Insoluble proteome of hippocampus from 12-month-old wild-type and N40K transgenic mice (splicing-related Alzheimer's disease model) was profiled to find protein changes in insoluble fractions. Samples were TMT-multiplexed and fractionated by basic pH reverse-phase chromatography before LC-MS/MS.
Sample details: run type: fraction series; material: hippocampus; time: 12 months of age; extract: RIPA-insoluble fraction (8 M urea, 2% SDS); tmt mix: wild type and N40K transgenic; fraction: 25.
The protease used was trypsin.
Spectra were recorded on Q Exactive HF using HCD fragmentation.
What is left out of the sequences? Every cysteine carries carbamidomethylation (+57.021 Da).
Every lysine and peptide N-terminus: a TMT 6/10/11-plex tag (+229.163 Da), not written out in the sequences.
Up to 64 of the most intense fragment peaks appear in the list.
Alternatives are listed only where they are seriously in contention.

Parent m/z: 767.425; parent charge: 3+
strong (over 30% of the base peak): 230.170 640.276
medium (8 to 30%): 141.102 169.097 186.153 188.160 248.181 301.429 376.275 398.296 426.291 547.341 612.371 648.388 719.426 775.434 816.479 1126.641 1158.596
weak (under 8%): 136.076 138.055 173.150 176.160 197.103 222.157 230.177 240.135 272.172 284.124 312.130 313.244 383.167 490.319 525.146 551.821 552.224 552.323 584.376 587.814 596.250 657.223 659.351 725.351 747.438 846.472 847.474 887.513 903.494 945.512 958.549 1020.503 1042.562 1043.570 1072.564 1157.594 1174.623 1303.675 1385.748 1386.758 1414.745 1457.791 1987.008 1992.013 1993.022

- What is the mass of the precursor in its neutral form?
  Applying (m/z − 1.00728) × 3 yields 2299.253 Da.

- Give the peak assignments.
  - y1 +K, 376.275
- y2 +N, 490.319
- y3 +G, 547.341
- y4 +T, 648.388
- y5 +A, 719.426
- y6 +P, 816.479
- y7 +A, 887.513
- y8 +A, 958.549
- y10 +PA, 1126.641
- b2 +PV, 426.291
- b3 +W, 612.371
- b4 +Y, 775.434
- b5 +A, 846.472
- b6 +G, 903.494
- b8 +RD, 1174.623
- b8^2, 587.814
- b7-17, 1042.562
- b8-17, 1157.594
- a2, 398.296
- a3, 584.376
- a4, 747.438
- int(PAA), 240.135
- int(DPA), 284.124
- Imm-Y, 136.076
- intact tag, 230.170
- b5 M+1, 847.474
- b7-17 M+1, 1043.570
- b8-17 M+1, 1158.596

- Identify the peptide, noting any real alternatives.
  PVWYAGRDPAAAPATGNK
Confidence in the match: confident, 99%

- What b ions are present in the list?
  b2, b3, b4, b5, b6 and b8.

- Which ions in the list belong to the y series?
  y1, y2, y3, y4, y5, y6, y7, y8 and y10.

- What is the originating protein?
  2-oxoglutarate dehydrogenase complex component E1 (Ogdh, Q60597), residues 982 to 999.